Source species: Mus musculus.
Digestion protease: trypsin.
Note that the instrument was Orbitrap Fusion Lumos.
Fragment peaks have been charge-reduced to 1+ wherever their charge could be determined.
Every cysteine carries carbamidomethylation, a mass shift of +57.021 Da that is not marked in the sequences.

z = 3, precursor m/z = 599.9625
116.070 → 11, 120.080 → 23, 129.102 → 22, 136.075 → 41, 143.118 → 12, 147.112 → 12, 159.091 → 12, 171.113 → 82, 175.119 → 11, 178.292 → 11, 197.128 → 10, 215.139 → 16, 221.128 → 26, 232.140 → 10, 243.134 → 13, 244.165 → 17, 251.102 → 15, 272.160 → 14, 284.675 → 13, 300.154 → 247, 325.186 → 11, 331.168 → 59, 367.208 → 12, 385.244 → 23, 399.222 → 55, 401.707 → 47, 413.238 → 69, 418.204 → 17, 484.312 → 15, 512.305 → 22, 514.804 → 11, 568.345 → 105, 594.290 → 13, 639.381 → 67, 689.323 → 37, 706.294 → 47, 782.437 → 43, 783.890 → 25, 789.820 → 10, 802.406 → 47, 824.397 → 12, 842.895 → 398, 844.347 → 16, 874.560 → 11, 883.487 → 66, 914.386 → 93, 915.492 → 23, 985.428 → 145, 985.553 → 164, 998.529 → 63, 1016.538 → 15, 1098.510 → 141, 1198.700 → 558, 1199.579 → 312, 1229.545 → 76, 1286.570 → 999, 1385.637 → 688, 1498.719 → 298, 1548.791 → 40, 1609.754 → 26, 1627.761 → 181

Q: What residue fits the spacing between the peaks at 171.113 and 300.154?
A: Spacing 129.041 -> glutamate (E), residue mass 129.043.

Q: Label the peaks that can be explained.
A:
m/z 1286.570: y12
m/z 1385.637: y13
m/z 842.895: y16(2+)
m/z 1498.719: y14
m/z 300.154: b3
m/z 1627.761: y15
m/z 985.428: y9
m/z 1098.510: y10
m/z 914.386: y8
m/z 171.113: b2
m/z 1229.545: y11
m/z 413.238: b4
m/z 399.222: internal-GELV
m/z 706.294: y6
m/z 1609.754: y15-H2O
m/z 385.244: a4
m/z 512.305: b5
m/z 418.204: y4
m/z 215.139: internal-EL-CO
m/z 484.312: a5
m/z 272.160: a3
m/z 594.290: prec-NH3(3+)
m/z 243.134: internal-EL
m/z 143.118: a2
m/z 175.119: y1
m/z 232.140: y2

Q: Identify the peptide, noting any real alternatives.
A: IGELVGMLAAHCQGEGR
Confidence in the match: 99%